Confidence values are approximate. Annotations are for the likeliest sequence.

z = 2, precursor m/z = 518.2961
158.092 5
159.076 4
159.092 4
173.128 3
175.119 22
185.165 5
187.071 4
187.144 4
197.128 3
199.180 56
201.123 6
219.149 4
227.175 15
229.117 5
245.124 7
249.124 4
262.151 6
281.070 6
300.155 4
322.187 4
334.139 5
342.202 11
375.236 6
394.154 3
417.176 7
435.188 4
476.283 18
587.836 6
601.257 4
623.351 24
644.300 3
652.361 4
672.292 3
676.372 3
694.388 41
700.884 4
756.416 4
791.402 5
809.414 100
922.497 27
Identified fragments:
  158.09 y1-NH3
  159.08 int. DA-CO
  173.13 int. IS-CO
  175.12 y1
  187.07 int. DA
  199.18 a2
  201.12 int. IS
  227.18 b2
  229.12 int. LD
  245.12 y2-NH3
  249.12 int. FT
  262.15 y2
  300.16 int. LDA
  334.14 int. DAF
  342.20 b3
  375.24 y3
  435.19 int. DAFT
  476.28 y4
  623.35 y5
  676.37 y6-H2O
  694.39 y6
  791.40 y7-H2O
  809.41 y7
  922.50 y8
Assignment: ILDAFTISR
Assignment confidence: confident, 99%
Modifications: none
Chemical formula: C47H78N12O14
Bond coverage: 8 of 8
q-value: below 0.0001
Source protein: Restriction endonuclease BglII (SPO0928, Q5LUX4)
Taxon: Ruegeria pomeroyi

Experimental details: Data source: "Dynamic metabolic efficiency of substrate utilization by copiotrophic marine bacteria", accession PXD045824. Species in the dataset: Alteromonas macleodii and Ruegeria pomeroyi DSS-3. Sample details: strain: DSS-3; material: cells; medium: glucose + acetate. Digestion was done with trypsin. The mass spectrometer was Orbitrap Fusion.